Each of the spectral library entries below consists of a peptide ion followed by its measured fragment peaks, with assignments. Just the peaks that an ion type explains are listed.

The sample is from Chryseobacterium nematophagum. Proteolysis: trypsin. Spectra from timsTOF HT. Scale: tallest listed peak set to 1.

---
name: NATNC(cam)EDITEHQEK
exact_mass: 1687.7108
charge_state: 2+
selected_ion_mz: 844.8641
mzs: [541.272, 670.316, 771.365, 787.843, 884.446, 1128.519, 1288.544, 1402.592, 1485.623, 1503.639, 1688.721]
intensities: [0.022, 0.011, 0.032, 0.014, 0.014, 0.014, 0.015, 0.031, 0.016, 0.077, 1.000]
ann: ["y_4", "y_5", "y_6", "y_13 2+", "y_7", "y_9", "y_10", "y_11", "y_12-H2O", "y_12", "precursor"]
Probability correct: 99%

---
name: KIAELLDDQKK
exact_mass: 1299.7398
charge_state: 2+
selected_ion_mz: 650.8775
mzs: [224.176, 242.190, 326.211, 485.759, 486.252, 555.346, 633.328, 641.876, 668.439, 746.403, 783.474, 859.499, 898.487, 988.552, 1059.565]
intensities: [0.210, 0.141, 0.171, 0.305, 0.223, 0.215, 0.312, 1.000, 0.230, 0.123, 0.143, 0.164, 0.381, 0.128, 0.348]
ann: ["b_2-H2O", "b_2", "b_6-NH3 2+", "y_8-H2O 2+", "y_8-NH3 2+", "b_5", "y_5", "precursor-H2O 2+", "b_6", "y_6", "b_7", "y_7", "b_8", "y_8", "y_9"]
Probability correct: 99%

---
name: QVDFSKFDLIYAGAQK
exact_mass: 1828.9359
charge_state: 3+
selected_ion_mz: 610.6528
mzs: [319.171, 325.149, 346.212, 403.231, 417.714, 472.224, 474.265, 504.280, 559.247, 560.235, 620.305, 637.331, 687.353, 688.340, 750.419, 801.911, 835.405, 851.444, 851.951, 863.487, 949.454, 950.424, 978.525, 1062.520, 1063.503, 1080.536, 1125.593, 1176.599, 1340.730]
intensities: [0.034, 0.059, 0.063, 0.155, 0.036, 0.031, 0.173, 0.063, 0.044, 0.072, 0.048, 1.000, 0.045, 0.069, 0.256, 0.188, 0.032, 0.038, 0.066, 0.030, 0.122, 0.220, 0.119, 0.146, 0.073, 0.055, 0.067, 0.037, 0.107]
ann: ["y_6 2+", "b_3-H2O", "y_3", "y_4", "b_7-H2O 2+", "b_4-H2O", "y_5", "int(KFDL)", "b_5-H2O", "b_5-NH3", "y_6-NH3", "y_6", "b_6-H2O", "b_6-NH3", "y_7", "y_14 2+", "b_7-NH3", "y_15 2+", "y_15 2+ 13C", "y_8", "b_8-H2O", "b_8-NH3", "y_9", "b_9-H2O", "b_9-NH3", "b_9", "y_10", "b_10-NH3", "y_12"]
Probability correct: 99%